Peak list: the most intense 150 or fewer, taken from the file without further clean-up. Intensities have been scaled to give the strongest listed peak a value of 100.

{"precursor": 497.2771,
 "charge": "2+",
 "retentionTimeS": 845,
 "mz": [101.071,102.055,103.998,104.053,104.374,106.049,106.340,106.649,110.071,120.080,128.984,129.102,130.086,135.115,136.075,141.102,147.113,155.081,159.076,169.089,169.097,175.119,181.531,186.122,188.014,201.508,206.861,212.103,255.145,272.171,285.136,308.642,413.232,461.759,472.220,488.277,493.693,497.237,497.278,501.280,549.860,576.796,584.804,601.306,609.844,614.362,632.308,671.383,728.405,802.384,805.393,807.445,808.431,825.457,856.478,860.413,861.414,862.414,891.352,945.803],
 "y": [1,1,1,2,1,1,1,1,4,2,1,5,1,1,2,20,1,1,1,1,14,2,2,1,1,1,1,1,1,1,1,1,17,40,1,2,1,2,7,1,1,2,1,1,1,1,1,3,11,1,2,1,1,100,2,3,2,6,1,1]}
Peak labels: 825.457 y8, 461.759 y9^2, 141.102 a2, 413.232 y8^2, 169.097 b2, 728.405 y7, 497.278 prec^2, 671.383 y6, 488.277 prec-H2O^2, 175.119 y1, 614.362 y5, 501.280 y4, 807.445 y8-H2O, 808.431 y8-NH3, 255.145 y2-NH3, 272.171 y2, 101.071 imm Q, 212.103 int(PGG), 155.081 int(PG)
Suggested sequence: APPGGLTQPR (confident, 99%)
Formula: C43H72N14O13; Mass error: -0.7 ppm; Intensity explained: 79%; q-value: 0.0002; Source protein: DNA-binding protein RFX5 (RFX5, P48382); Observed mass: 992.540 Da; Stretches of unproven order: T7-Q8

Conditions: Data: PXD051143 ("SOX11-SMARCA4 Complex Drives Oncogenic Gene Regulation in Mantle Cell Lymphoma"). The origin of the sample is Homo sapiens. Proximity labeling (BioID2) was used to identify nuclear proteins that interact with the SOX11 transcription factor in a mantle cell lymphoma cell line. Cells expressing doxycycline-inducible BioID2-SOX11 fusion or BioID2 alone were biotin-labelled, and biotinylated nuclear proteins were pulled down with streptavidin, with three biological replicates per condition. Protease used: trypsin. Fragmentation: HCD; instrument: Orbitrap Fusion Lumos.